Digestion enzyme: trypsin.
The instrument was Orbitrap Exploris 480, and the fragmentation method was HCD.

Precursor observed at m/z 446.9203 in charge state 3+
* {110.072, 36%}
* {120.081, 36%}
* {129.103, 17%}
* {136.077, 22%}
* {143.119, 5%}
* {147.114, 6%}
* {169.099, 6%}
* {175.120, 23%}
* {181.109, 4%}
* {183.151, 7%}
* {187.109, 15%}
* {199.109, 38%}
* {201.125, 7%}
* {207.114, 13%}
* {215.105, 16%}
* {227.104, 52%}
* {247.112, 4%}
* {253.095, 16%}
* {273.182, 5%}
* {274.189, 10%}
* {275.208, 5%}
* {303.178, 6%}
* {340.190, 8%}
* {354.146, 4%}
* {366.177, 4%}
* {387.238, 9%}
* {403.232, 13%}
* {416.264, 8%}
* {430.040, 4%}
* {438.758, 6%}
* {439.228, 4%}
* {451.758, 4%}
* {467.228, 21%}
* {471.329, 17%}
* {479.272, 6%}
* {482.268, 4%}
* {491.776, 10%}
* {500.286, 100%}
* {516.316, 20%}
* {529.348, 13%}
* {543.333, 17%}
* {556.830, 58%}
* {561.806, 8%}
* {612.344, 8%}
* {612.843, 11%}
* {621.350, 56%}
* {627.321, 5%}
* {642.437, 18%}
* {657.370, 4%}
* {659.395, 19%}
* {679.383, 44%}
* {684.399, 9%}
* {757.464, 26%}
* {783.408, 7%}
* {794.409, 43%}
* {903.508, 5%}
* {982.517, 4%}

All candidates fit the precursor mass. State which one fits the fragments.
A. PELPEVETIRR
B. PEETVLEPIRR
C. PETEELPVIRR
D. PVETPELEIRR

PELPEVETIRR, labeled A.

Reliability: very strong, 99%
Assigned peaks:
| m/z | ion |
|---|---|
| 175.120 | y_1 |
| 273.182 | y_4²⁺ |
| 387.238 | y_6²⁺ |
| 451.758 | y_7²⁺ |
| 500.286 | y_8²⁺ |
| 556.830 | y_9²⁺ |
| 621.350 | y_10²⁺ |
| 227.104 | b_2 |
| 340.190 | b_3 |
| 794.409 | b_7 |
| 657.370 | y_5-NH3 |
| 491.776 | y_8-NH3²⁺ |
| 612.344 | y_10-H2O²⁺ |
| 612.843 | y_10-NH3²⁺ |
| 199.109 | a_2 |